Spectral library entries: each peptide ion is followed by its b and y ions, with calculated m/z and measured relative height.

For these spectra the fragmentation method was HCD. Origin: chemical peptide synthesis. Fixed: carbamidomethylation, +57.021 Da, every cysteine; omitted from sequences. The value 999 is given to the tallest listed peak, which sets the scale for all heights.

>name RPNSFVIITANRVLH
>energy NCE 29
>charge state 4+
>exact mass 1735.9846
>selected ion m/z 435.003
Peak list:
(156.077,829) (y1);
(254.161,180) (b2);
(269.161,120) (y2);
(301.656,60) (b5 2+);
(308.519,10) (y8 3+);
(346.214,20) (y9 3+);
(351.190,50) (b6 2+);
(355.209,130) (y6 2+);
(368.204,110) (b3);
(405.733,889) (y7 2+);
(407.732,10) (b7 2+);
(455.236,849) (b4);
(462.275,949) (y8 2+);
(518.817,589) (y9 2+);
(524.330,30) (y4);
(568.351,170) (y10 2+);
(602.305,999) (b5);
(638.373,140) (y5);
(701.373,589) (b6);
(709.410,280) (y6);
(810.458,769) (y7);
(814.457,110) (b7);
(923.542,180) (y8)

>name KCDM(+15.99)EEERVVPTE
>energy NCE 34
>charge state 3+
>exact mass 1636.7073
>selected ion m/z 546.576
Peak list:
(148.060,969) (y1);
(249.108,220) (y2);
(289.133,50) (b2);
(346.161,260) (y3);
(404.160,50) (b3);
(547.716,420) (b8 2+);
(597.250,639) (b9 2+);
(646.784,999) (b10 2+);
(680.238,20) (b5);
(695.310,70) (b11 2+);
(745.834,100) (b12 2+);
(809.280,20) (b6)

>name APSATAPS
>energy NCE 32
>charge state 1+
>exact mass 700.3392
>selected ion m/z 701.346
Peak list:
(169.097,126) (b2);
(203.103,768) (y2);
(256.129,442) (b3);
(274.140,315) (y3);
(327.166,242) (b4);
(428.214,831) (b5);
(499.251,999) (b6)

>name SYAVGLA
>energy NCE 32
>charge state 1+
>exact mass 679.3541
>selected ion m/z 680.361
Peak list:
(203.139,100) (y2);
(251.103,559) (b2);
(260.160,50) (y3);
(322.140,999) (b3);
(359.229,70) (y4);
(421.208,50) (b4);
(478.230,80) (b5);
(591.314,30) (b6)

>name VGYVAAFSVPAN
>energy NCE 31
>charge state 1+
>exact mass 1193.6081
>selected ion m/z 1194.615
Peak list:
(133.061,20) (y1);
(204.098,60) (y2);
(301.151,999) (y3);
(320.160,739) (b3);
(400.219,190) (y4);
(419.229,240) (b4);
(490.266,400) (b5);
(561.303,649) (b6);
(708.372,230) (b7);
(795.404,150) (b8);
(894.472,40) (b9)

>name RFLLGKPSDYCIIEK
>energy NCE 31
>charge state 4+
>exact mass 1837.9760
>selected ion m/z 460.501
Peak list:
(147.113,420) (y1);
(195.123,20) (y3 2+);
(251.665,20) (y4 2+);
(276.155,340) (y2);
(304.177,190) (b2);
(331.681,40) (y5 2+);
(389.239,519) (y3);
(406.761,20) (b7 2+);
(413.212,20) (y6 2+);
(417.261,500) (b3);
(450.277,60) (b8 2+);
(502.324,609) (y4);
(507.790,999) (b9 2+);
(530.345,260) (b4);
(562.768,60) (y9 2+);
(587.366,160) (b5);
(589.322,420) (b10 2+);
(626.816,30) (y10 2+);
(655.326,120) (y11 2+);
(662.354,300) (y5);
(669.337,140) (b11 2+);
(711.869,60) (y12 2+);
(715.461,260) (b6);
(825.417,30) (y6);
(1014.573,30) (b9);
(1124.529,80) (y9)

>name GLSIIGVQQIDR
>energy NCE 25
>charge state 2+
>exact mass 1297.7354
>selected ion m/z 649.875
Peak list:
(171.113,60) (b2);
(175.119,40) (y1);
(258.145,150) (b3);
(290.146,50) (y2);
(371.229,240) (b4);
(403.230,30) (y3);
(464.764,140) (y8 2+);
(484.313,100) (b5);
(521.306,50) (y9 2+);
(531.289,70) (y4);
(541.334,20) (b6);
(564.822,40) (y10 2+);
(640.403,30) (b7);
(659.347,210) (y5);
(758.416,120) (y6);
(815.437,999) (y7);
(928.521,500) (y8);
(1041.605,40) (y9);
(1128.637,70) (y10)

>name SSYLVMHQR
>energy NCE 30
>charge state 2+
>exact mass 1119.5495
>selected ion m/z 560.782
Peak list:
(175.071,90) (b2);
(175.119,100) (y1);
(286.142,40) (y4 2+);
(303.178,150) (y2);
(335.676,100) (y5 2+);
(338.135,390) (b3);
(392.218,170) (y6 2+);
(440.236,330) (y3);
(451.219,200) (b4);
(473.750,270) (y7 2+);
(517.266,120) (y8 2+);
(550.287,70) (b5);
(571.277,849) (y4);
(670.345,999) (y5);
(783.429,589) (y6);
(818.387,20) (b7);
(946.493,210) (y7);
(1033.525,10) (y8)

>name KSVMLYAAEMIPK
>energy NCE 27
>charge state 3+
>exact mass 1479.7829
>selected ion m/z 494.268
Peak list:
(147.113,60) (y1);
(244.166,749) (y2);
(280.167,10) (b5 2+);
(315.203,40) (b3);
(344.689,70) (y6 2+);
(357.250,100) (y3);
(361.699,40) (b6 2+);
(380.207,60) (y7 2+);
(397.217,70) (b7 2+);
(446.243,200) (b4);
(461.739,50) (y8 2+);
(488.290,200) (y4);
(559.327,999) (b5);
(617.333,410) (y5);
(619.320,10) (b11 2+);
(688.370,699) (y6);
(722.391,579) (b6);
(759.407,539) (y7);
(793.428,290) (b7);
(864.465,70) (b8);
(922.470,130) (y8);
(993.507,100) (b9);
(1124.548,70) (b10)

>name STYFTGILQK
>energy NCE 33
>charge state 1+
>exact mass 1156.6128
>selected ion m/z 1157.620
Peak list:
(147.113,170) (y1);
(189.087,50) (b2);
(275.171,350) (y2);
(352.150,350) (b3);
(388.255,999) (y3);
(499.219,180) (b4);
(501.340,350) (y4);
(558.361,749) (y5);
(600.266,160) (b5);
(657.288,669) (b6);
(659.409,559) (y6);
(770.372,440) (b7);
(806.477,320) (y7);
(883.456,130) (b8);
(969.540,180) (y8)

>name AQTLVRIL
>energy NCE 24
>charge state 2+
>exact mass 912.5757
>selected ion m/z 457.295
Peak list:
(132.102,20) (y1);
(200.103,400) (b2);
(245.186,20) (y2);
(301.151,90) (b3);
(335.206,40) (b6 2+);
(357.747,10) (y6 2+);
(391.748,10) (b7 2+);
(401.287,90) (y3);
(414.235,10) (b4);
(421.777,30) (y7 2+);
(500.355,180) (y4);
(613.440,210) (y5);
(669.404,30) (b6);
(714.487,999) (y6);
(782.488,20) (b7)

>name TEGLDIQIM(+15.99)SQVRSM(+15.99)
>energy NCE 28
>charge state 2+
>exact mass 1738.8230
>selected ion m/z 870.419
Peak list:
(166.053,219) (y1);
(231.098,383) (b2);
(253.085,137) (y2);
(288.119,575) (b3);
(401.203,192) (b4);
(409.186,588) (y3);
(508.255,342) (y4);
(516.230,616) (b5);
(612.807,55) (y10 2+);
(629.314,287) (b6);
(636.313,150) (y5);
(723.345,547) (y6);
(755.374,178) (y13 2+);
(757.373,233) (b7);
(787.896,55) (b14 2+);
(983.465,835) (y8);
(1017.492,68) (b9);
(1111.523,999) (y9);
(1224.608,315) (y10);
(1339.634,342) (y11);
(1487.752,55) (b13)

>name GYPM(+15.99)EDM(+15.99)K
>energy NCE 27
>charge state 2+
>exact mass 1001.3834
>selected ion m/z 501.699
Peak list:
(221.092,50) (b2);
(294.148,70) (y2);
(391.657,999) (y6 2+);
(538.218,20) (y4);
(685.253,20) (y5);
(782.306,290) (y6)

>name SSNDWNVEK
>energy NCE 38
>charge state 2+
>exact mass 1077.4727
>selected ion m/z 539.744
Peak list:
(147.113,999) (y1);
(175.071,569) (b2);
(276.155,779) (y2);
(289.114,50) (b3);
(375.224,559) (y3);
(404.141,150) (b4);
(489.267,829) (y4);
(675.346,679) (y5);
(790.373,430) (y6);
(904.416,380) (y7);
(991.448,60) (y8)